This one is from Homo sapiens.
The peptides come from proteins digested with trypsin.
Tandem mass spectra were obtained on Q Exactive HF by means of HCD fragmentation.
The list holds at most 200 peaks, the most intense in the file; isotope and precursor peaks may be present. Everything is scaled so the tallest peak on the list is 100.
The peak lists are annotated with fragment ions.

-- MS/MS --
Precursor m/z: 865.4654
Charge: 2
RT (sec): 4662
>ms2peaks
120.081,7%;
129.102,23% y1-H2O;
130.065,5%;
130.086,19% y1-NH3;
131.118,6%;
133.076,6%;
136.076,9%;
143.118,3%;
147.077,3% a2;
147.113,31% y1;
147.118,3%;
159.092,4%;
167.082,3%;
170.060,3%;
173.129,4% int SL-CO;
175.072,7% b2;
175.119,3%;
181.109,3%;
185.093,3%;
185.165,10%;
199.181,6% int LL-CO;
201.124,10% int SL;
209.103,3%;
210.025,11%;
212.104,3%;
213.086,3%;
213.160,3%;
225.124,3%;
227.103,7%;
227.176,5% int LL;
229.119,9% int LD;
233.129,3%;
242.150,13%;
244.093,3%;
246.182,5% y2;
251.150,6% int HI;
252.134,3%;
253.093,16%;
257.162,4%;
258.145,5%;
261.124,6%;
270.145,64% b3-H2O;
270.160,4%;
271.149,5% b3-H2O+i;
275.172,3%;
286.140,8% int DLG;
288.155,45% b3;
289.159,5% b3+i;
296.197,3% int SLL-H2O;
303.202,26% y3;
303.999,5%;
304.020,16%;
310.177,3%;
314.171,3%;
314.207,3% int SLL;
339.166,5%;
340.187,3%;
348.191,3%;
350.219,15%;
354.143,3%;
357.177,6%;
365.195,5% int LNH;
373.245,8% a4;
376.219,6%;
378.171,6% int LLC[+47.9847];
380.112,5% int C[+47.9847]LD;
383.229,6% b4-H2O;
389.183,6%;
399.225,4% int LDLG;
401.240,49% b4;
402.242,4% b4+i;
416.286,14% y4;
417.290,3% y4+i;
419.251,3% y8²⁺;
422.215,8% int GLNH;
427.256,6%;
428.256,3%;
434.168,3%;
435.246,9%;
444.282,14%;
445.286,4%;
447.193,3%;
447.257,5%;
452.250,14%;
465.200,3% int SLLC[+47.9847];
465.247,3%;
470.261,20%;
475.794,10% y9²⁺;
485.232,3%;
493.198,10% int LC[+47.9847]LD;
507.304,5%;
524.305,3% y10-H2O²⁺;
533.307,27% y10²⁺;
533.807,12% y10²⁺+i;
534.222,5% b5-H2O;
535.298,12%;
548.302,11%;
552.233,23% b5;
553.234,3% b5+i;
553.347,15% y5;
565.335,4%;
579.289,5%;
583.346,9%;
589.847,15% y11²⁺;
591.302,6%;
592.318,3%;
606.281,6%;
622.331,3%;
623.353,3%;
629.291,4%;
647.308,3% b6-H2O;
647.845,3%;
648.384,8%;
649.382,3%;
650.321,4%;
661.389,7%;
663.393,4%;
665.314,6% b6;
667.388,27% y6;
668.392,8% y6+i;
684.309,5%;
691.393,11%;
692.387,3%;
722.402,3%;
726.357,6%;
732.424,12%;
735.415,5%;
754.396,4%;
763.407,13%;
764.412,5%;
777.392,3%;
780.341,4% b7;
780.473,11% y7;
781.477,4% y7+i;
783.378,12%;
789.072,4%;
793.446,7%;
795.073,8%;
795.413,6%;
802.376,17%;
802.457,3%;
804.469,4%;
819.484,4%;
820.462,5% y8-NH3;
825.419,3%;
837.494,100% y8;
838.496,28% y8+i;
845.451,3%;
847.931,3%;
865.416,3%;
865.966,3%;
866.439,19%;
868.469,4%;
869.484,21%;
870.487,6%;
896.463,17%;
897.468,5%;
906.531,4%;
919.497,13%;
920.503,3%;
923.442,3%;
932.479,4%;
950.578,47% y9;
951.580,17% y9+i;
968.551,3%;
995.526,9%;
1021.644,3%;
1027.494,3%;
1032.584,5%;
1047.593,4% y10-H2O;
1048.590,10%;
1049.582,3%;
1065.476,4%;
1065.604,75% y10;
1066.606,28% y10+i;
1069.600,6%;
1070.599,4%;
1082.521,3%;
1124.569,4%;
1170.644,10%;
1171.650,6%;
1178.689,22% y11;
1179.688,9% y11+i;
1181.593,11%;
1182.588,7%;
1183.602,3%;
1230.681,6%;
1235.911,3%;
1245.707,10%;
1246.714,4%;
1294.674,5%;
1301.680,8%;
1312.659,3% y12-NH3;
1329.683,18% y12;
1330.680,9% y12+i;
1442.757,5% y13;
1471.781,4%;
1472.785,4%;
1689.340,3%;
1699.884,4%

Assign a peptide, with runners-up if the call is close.
SSLLC[+47.9847]LDLGLNHIGVK
Confidence: fairly confident, 90%
Also possible: none in contention

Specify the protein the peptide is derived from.
NACHT, LRR and PYD domains-containing protein 2 (NLRP2, Q9NX02), residues 925 to 940.

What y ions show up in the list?
y1, y2, y3, y4, y5, y6, y7, y8, y9, y10, y11, y12 and y13.